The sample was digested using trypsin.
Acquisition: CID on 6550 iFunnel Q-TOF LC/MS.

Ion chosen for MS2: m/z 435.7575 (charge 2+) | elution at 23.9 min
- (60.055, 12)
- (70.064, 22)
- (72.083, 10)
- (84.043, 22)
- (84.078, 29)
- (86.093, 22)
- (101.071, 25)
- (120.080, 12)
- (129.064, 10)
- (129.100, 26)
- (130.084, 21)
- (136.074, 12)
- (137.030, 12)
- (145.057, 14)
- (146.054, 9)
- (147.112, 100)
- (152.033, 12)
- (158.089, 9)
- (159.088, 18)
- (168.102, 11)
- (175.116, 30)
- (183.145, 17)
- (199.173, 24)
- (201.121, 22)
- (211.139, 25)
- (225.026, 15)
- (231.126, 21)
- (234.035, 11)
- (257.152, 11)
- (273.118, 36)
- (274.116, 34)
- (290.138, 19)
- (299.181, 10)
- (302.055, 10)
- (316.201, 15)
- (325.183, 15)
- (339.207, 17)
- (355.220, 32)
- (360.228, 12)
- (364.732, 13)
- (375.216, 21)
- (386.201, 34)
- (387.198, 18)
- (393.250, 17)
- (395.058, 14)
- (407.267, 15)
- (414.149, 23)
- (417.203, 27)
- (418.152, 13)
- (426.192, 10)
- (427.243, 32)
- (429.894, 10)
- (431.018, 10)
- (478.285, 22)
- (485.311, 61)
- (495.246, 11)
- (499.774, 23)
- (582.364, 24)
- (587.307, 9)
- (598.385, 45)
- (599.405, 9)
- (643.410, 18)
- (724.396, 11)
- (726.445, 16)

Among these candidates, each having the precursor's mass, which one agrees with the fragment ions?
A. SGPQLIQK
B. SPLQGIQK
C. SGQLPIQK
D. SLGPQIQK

Option C.

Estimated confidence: highly likely, 90%
Annotated peaks:
m/z 70.064: immonium P
m/z 84.043: immonium Q-NH3
m/z 86.093: immonium L/I
m/z 101.071: immonium Q
m/z 129.100: y1-H2O+
m/z 130.084: y1-NH3+
m/z 145.057: b2+
m/z 147.112: y1+
m/z 273.118: b3+
m/z 355.220: y6-NH3++
m/z 386.201: b4+
m/z 427.243: precursor-NH3++
m/z 485.311: y4+
m/z 598.385: y5+
m/z 724.396: b7+
m/z 726.445: y6+